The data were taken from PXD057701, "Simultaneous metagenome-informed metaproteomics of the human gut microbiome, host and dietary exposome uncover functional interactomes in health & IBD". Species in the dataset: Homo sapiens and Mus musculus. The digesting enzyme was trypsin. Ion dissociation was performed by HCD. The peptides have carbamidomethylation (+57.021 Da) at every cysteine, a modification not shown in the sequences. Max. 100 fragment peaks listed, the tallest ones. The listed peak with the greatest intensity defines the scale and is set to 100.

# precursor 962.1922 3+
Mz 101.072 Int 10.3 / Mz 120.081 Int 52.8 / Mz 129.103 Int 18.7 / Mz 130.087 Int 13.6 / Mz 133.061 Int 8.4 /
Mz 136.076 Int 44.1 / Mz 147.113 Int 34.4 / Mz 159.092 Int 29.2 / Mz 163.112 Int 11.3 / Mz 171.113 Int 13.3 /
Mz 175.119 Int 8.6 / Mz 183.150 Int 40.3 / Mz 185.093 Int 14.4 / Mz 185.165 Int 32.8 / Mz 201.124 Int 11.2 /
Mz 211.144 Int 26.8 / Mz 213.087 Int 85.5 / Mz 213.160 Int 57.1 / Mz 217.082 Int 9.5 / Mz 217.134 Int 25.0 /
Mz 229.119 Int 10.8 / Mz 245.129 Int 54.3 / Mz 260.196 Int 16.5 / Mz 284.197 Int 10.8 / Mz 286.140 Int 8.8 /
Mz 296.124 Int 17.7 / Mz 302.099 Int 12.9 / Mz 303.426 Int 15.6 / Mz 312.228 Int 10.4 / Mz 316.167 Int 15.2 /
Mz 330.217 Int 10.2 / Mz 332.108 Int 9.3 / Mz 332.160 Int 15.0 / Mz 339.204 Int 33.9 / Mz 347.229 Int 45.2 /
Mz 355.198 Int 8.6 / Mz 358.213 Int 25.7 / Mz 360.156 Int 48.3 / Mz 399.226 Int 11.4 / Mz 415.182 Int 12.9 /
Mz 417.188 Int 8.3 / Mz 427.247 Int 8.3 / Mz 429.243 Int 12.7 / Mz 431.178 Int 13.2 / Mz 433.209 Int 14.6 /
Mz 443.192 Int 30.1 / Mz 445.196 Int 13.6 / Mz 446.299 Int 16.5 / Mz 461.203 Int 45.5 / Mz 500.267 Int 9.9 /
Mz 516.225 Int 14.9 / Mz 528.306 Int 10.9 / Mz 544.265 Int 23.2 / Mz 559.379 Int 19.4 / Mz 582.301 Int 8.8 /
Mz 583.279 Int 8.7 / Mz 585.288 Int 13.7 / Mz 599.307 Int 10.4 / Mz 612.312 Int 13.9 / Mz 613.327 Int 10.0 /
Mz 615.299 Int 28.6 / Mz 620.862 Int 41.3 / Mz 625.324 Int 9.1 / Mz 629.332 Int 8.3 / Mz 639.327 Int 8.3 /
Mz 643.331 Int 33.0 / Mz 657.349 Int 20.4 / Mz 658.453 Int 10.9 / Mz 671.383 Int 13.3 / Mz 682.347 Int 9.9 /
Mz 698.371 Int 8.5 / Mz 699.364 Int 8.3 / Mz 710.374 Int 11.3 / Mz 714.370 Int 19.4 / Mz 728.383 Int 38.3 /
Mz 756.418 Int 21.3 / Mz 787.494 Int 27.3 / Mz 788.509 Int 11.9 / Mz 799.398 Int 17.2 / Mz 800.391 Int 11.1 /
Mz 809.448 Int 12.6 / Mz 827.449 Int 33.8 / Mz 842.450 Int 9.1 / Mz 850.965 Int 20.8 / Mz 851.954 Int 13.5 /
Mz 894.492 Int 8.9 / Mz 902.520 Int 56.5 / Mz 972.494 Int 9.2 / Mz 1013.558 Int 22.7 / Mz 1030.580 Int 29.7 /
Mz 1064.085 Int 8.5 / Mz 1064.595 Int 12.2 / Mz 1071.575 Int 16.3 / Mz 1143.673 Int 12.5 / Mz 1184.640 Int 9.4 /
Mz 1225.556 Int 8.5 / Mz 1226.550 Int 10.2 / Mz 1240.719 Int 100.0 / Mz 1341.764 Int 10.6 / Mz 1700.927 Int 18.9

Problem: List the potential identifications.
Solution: VLVDTDIAPFIPDFTPLQN[+0.9840]EVLVSLK - very high, 99%

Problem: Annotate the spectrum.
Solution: y11 1240.719; internal PD 213.087; b2 213.160; y8 902.520; internal PF 245.129; Imm-F 120.081; internal PDF 360.156; internal PDFT 461.203; y3 347.229; y11(2+) 620.862; internal IP-28 183.150; y1 147.113; internal PLQ 339.204; b8 827.449; b6 643.331; a2 185.165; y9 1030.580; y7 787.494; internal IP 211.144; internal PFI 358.213; internal PF-28 217.134; y9-17 1013.558; b7 756.418; y15(2+) 850.965; y5 559.379; y15 1700.927; y1-18 129.103; y4 446.299; y2 260.196; b10 1071.575; internal APF 316.167; internal PD-28 185.093; y1-17 130.087; internal DTDI 445.196; y12(2+) 671.383; internal VDTD 431.178; b8-18 809.448; y10 1143.673; internal SL 201.124; b5 528.306; y6 658.453; internal DI 229.119; y12 1341.764; b3 312.228; Imm-Q 101.072; internal PLQN[+0.9840]EV 682.347; internal DT 217.082; b11 1184.640; internal DTD 332.108; b6-18 625.324; y15-17(2+) 842.450

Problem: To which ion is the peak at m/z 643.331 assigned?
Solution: At m/z 643.331: b6, corresponding to the first 6 residues (VLVDTD), charge 1+.